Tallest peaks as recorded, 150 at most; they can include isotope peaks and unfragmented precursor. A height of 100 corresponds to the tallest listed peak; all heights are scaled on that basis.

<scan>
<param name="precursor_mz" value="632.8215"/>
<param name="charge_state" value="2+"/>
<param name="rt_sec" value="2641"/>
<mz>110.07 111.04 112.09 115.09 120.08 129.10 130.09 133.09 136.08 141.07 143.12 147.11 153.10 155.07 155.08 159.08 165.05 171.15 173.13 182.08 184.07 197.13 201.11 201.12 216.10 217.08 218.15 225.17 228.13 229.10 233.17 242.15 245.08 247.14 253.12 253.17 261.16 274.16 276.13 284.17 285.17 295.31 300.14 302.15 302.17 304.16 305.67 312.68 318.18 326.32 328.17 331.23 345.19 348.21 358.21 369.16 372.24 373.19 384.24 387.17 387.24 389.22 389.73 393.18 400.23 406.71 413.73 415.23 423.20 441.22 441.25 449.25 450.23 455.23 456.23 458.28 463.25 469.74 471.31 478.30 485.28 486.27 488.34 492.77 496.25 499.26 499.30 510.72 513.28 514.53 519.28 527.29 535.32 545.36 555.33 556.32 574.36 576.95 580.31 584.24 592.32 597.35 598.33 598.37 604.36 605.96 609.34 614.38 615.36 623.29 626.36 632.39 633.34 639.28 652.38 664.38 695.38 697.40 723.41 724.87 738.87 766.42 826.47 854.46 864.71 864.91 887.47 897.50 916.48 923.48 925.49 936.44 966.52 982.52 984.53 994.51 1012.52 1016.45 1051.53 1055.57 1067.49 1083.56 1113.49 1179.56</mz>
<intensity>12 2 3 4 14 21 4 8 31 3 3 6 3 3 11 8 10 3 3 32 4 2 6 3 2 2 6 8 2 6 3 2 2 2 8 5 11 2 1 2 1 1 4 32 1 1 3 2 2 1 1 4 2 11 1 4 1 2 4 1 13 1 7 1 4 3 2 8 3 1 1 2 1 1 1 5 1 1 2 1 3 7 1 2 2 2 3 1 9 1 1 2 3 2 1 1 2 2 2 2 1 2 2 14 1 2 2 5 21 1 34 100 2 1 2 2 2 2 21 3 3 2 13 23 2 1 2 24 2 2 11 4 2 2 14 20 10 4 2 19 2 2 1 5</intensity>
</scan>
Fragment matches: 182.08 y1 +Y, 253.12 y2 +A, 639.28 y6, 228.13 b2 +VQ, 384.24 b3 +R, 513.28 b4 +E, 626.36 b5 +L, 723.41 b6 +P, 854.46 b7 +M, 925.49 b8 +A, 463.25 b8 2+, 1012.52 b9 +S, 1083.56 b10 +A, 393.18 y4-H2O, 496.25 b4-NH3, 609.34 b5-NH3, 994.51 b9-H2O, 485.28 a4, 598.37 a5, 826.47 a7, 897.50 a8, 984.53 a9, 1055.57 a10, 300.14 internal PMA, 387.17 internal PMAS, 527.29 internal QREL, 112.09 immonium R-NH3, 136.08 immonium Y
Plausible peptides:
1) VQRELPMASAY [secure]
Molecular formula: C55H89N15O17S | Mass error: +0.2 ppm | Backbone bonds with an ion: 9 of 10 | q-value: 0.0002 | Source protein: Baculoviral IAP repeat-containing protein 1 (NAIP, Q13075) | Taxon: Homo sapiens | Observed mass: 1263.628 Da | Residues the ladder does not order: V1-Q2

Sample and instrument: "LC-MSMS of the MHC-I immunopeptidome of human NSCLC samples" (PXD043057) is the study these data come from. Biological source: Homo sapiens. Sample details: material: lung tumor tissue; clinical group: non-small cell lung carcinoma; extract: MHC class I immunoprecipitation (W6/32), eluted peptides. Peptides analyzed as is, no protease digest. MS used: orbitrap.